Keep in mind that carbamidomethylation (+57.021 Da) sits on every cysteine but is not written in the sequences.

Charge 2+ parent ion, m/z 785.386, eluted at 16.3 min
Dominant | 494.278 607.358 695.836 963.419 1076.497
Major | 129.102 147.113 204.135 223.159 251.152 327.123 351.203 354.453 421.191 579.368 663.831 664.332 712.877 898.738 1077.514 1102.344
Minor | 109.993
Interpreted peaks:
y9+	963.419
y10+	1076.497
b4+	494.278
b5+	607.358
y12++ isotope	664.332
y12++	663.831
y3+	351.203
y2+	204.135
HL internal	251.152
y1-H2O+	129.102
y1+	147.113
Peptide: KDHLIGPNDNDFGK (probable, 90%)
PTMs: none
Formula: C68H104N20O23
Monoisotopic mass: 1568.7583 Da
Cleavages seen: 6 of 13
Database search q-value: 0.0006
Order taken from the database: K1-D2, H3-L4, G6-D11

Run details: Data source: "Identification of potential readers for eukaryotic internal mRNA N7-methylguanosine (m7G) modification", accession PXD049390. This one is from Homo sapiens. Recorded for this sample: strain: HepG2; material: cell lysate; extract: biotinylated RNA probe streptavidin pull-down; fraction: gel band 02. For digestion, trypsin was used. These spectra were measured on Orbitrap Fusion Lumos.